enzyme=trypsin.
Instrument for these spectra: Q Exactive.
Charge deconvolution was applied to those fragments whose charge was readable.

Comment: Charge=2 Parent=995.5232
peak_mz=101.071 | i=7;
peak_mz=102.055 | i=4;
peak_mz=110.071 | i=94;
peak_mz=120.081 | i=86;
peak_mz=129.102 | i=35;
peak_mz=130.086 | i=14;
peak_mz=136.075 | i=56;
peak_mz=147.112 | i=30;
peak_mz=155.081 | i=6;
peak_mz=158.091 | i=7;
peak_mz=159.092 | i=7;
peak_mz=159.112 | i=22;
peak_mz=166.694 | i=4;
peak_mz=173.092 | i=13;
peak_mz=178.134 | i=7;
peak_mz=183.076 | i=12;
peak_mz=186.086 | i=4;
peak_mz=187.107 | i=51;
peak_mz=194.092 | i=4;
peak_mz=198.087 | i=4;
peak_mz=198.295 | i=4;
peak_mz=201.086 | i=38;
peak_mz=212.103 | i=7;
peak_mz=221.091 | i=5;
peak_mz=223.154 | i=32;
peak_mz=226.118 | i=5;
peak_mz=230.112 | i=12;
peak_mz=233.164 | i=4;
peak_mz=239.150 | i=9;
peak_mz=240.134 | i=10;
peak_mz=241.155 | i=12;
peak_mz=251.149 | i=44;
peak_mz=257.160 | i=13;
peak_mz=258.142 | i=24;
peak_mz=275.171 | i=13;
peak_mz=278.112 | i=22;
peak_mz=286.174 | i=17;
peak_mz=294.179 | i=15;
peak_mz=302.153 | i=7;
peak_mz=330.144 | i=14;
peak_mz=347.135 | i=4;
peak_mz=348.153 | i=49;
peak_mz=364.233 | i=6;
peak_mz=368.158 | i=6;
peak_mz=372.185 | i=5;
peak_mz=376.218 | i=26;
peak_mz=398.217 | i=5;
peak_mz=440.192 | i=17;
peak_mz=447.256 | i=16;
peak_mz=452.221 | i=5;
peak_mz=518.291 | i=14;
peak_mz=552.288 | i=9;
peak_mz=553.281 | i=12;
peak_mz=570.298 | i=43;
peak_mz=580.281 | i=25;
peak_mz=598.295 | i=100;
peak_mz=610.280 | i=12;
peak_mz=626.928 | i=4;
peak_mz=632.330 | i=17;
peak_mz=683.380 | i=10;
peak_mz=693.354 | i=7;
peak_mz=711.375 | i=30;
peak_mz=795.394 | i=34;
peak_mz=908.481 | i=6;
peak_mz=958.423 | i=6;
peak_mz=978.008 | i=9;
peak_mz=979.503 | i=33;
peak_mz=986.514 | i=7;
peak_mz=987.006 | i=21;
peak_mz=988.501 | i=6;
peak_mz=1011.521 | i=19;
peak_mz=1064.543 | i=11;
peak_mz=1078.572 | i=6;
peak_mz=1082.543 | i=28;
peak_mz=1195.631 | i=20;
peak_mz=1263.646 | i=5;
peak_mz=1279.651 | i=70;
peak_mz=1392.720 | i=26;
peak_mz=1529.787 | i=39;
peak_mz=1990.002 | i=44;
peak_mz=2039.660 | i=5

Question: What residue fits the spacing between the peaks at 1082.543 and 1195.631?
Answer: The gap equals 113.088 and corresponds to leucine or isoleucine (L/I), which has a residue mass of 113.084.

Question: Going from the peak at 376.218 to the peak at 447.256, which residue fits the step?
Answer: The separation is 71.038, consistent with alanine (A) at residue mass 71.037.

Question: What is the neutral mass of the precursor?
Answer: The m/z less the proton mass (1.00728), all multiplied by 2, is 1989.032 Da.

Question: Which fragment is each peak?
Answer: 147.112 -> y1 +K, 275.171 -> y2 +Q, 376.218 -> y3 +T, 447.256 -> y4 +A, 518.291 -> y5 +A, 632.330 -> y6 +N, 795.394 -> y7 +Y, 908.481 -> y8 +I, 979.503 -> y9 +A, 1078.572 -> y10 +V, 1279.651 -> y12 +SN, 1392.720 -> y13 +I, 1529.787 -> y14 +H, 201.086 -> b2 +EA, 348.153 -> b3 +F, 598.295 -> b5 +LH, 711.375 -> b6 +I, 1011.521 -> b9 +SNV, 1082.543 -> b10 +A, 1195.631 -> b11 +I, 129.102 -> y1-18, 130.086 -> y1-17, 257.160 -> y2-18, 258.142 -> y2-17, 183.076 -> b2-18, 330.144 -> b3-18, 580.281 -> b5-18, 1064.543 -> b10-18, 102.055 -> a1, 173.092 -> a2, 570.298 -> a5, 683.380 -> a6, 986.514 -> p-18^2, 987.006 -> p-17^2, 158.091 -> NA-28 internal, 186.086 -> NA internal, 212.103 -> TQ-18 internal, 223.154 -> LH-28 internal, 230.112 -> TQ internal, 251.149 -> LH internal, 278.112 -> YN internal, 364.233 -> LHI internal, 372.185 -> SNVA internal, 398.217 -> FLH internal, 452.221 -> HISN internal, 101.071 -> immonium Q, 110.071 -> immonium H, 120.081 -> immonium F, 136.075 -> immonium Y

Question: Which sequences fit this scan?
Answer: {"EAFLHISNVAIYNAATQK": "99%"}

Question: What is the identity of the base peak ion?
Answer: m/z 598.295 is due to b5, that is, the first 5 residues (EAFLH), charge 1+.

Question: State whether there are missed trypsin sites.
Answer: There are none.